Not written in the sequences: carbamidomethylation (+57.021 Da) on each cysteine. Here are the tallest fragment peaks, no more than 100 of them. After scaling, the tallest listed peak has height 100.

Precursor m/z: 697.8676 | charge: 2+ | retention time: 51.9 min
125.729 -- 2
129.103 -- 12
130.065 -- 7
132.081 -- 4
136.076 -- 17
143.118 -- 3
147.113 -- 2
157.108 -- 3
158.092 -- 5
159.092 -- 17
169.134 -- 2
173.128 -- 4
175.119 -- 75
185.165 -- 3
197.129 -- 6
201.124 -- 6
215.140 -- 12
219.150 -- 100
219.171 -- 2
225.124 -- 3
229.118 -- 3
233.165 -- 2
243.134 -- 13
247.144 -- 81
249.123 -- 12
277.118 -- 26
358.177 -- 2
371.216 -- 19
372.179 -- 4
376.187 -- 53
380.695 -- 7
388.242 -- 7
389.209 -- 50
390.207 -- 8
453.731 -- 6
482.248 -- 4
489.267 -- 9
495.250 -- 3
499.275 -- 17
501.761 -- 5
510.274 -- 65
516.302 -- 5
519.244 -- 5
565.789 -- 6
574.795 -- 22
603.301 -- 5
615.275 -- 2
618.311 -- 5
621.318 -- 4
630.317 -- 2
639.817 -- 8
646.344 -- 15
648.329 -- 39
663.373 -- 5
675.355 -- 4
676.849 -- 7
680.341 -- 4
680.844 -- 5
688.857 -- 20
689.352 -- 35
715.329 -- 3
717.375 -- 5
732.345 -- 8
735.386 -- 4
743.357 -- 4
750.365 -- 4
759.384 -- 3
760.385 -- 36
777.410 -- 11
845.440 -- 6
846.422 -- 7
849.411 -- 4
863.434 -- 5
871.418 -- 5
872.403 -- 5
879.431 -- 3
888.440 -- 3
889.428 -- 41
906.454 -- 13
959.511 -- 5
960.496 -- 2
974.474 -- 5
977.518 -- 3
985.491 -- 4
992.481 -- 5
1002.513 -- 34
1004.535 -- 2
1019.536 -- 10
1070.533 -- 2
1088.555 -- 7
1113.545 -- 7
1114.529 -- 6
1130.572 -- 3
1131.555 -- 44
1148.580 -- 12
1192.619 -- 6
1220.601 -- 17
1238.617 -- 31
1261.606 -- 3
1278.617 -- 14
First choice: VFELENFQGRR (99%)
Chemical formula: C62H95N19O18
Precursor error: +7.5 ppm
Cleavages seen: 9 of 10
Source protein: Beta-crystallin B1 (CRYBB1, P53674)
Position in protein: 63-73
Taxon: Homo sapiens
Observed mass: 1393.721 Da
Order not fixed by the main ion series: G9-R10
Explained peaks:
  157.108 y1-H2O
  158.092 y1-NH3
  175.119 y1
  215.140 internal EL-CO
  219.150 a2
  225.124 internal EL-H2O
  243.134 internal EL
  247.144 b2
  249.123 internal FE-CO
  277.118 internal FE
  358.177 b3-H2O
  371.216 y3-NH3
  372.179 internal ELE
  376.187 b3
  380.695 y6-NH3(2+)
  388.242 y3
  389.209 y6(2+)
  453.731 y7(2+)
  489.267 b4
  499.275 y4-NH3
  501.761 y8-NH3(2+)
  510.274 y8(2+)
  516.302 y4
  519.244 internal FELE
  565.789 y9-H2O(2+)
  574.795 y9(2+)
  618.311 b5
  639.817 y10-NH3(2+)
  646.344 y5-NH3
  648.329 y10(2+)
  663.373 y5
  688.857 precursor-H2O(2+)
  689.352 precursor-NH3(2+)
  715.329 b6-NH3
  760.385 y6-NH3
  777.410 y6
  879.431 b7
  888.440 y7-H2O
  889.428 y7-NH3
  906.454 y7
  1002.513 y8-NH3
  1019.536 y8
  1130.572 y9-H2O
  1131.555 y9-NH3
  1148.580 y9
  1192.619 a10
  1220.601 b10
  1278.617 y10-NH3

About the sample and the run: The biological material was derived from Homo sapiens. Lens regions homogenized and split into water-soluble, urea-soluble and urea-insoluble fractions; reduced, alkylated, trypsin-digested, STAGE-tip cleaned; nanoLC C18 90-min gradient, Q Exactive Plus, data-dependent HCD MS/MS. Conditions of this sample: material: lens fiber cells; extract: urea-insoluble fraction; lens region: outer nucleus. Enzymatic digestion was performed using trypsin. The peptide ions were fragmented by HCD.